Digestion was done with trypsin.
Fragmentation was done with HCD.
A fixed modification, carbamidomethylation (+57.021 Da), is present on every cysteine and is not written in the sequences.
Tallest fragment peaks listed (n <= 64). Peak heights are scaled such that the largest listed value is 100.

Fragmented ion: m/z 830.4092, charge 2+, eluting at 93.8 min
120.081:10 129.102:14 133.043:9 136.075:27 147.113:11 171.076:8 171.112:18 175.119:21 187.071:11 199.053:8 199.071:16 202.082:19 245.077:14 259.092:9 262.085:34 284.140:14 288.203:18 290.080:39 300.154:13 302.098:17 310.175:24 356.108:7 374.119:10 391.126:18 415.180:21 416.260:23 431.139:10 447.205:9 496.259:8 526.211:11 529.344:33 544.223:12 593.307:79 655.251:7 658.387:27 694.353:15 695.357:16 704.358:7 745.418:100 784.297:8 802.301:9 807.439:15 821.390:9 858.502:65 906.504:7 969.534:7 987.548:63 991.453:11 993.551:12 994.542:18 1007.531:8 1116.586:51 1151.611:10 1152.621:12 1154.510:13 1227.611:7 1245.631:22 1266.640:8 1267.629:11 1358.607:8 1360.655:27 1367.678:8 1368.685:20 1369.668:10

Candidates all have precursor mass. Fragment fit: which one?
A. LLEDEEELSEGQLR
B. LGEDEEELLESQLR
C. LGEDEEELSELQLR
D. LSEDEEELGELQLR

C = LGEDEEELSELQLR. Matches among the b and y ions: 3 for A, 14 for B, 16 for C and 5 for D.

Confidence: 99%
What each peak is: 171.11 is b2, 175.12 is y1, 187.07 is int GE, 245.08 is int ED, 259.09 is int EE, 288.20 is y2, 300.15 is b3, 302.10 is int GED, 356.11 is int EDE-H2O, 374.12 is int EDE, 415.18 is b4, 416.26 is y3, 431.14 is int GEDE, 526.21 is b5-H2O, 529.34 is y4, 544.22 is b5, 655.25 is b6-H2O, 658.39 is y5, 745.42 is y6, 784.30 is b7-H2O, 802.30 is b7, 858.50 is y7, 969.53 is y8-H2O, 987.55 is y8, 1116.59 is y9, 1227.61 is y10-H2O, 1245.63 is y10, 1360.66 is y11
Further peaks fit a co-eluting peptide: CETDGTSVLTPWYK (2+), giving 147.11 is y1, 290.08 is b2, 310.18 is y2, 391.13 is b3, 593.31 is y4, 694.35 is y5, 807.44 is y6, 906.50 is y7, 1151.61 is y10, 1266.64 is y11, 1367.68 is y12